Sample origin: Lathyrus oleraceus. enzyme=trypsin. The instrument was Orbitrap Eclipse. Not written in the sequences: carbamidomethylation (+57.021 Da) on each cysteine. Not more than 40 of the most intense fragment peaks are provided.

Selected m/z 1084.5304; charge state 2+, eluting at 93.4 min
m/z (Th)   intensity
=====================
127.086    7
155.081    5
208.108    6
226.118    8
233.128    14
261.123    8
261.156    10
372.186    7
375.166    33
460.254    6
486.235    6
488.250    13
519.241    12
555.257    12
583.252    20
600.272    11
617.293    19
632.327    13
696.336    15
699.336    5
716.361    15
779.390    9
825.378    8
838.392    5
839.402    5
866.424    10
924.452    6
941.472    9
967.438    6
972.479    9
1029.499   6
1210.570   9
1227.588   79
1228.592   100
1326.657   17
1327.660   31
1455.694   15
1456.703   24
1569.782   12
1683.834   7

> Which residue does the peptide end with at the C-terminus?
K, that is, lysine.

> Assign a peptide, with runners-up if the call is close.
1. GPAPYNLEVPTYSFLEENK 99%

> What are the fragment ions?
| m/z | ion |
|---|---|
| 127.086 | a2 |
| 155.081 | b2 |
| 208.108 | b3-H2O |
| 226.118 | b3 |
| 233.128 | int PY-CO |
| 261.123 | int PY |
| 261.156 | y2 |
| 372.186 | y3-H2O |
| 375.166 | int PYN |
| 486.235 | b5 |
| 488.250 | int PYNL |
| 519.241 | y4 |
| 583.252 | b6-NH3 |
| 600.272 | b6 |
| 617.293 | int PYNLE |
| 632.327 | y5 |
| 696.336 | b7-NH3 |
| 716.361 | int PYNLEV |
| 779.390 | y6 |
| 825.378 | b8-NH3 |
| 866.424 | y7 |
| 924.452 | b9-NH3 |
| 941.472 | b9 |
| 1029.499 | y8 |
| 1210.570 | y10-NH3 |
| 1227.588 | y10 |
| 1228.592 | y10 isotope |
| 1326.657 | y11 |
| 1455.694 | y12 |
| 1456.703 | y12 isotope |

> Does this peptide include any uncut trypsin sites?
No.

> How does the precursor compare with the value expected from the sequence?
The expected m/z is 1084.5310, making the error -0.5 ppm.

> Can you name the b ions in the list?
b2, b3, b5, b6 and b9.

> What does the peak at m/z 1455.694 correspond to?
m/z 1455.694 is due to y12, that is, the last 12 residues (EVPTYSFLEENK), charge 1+.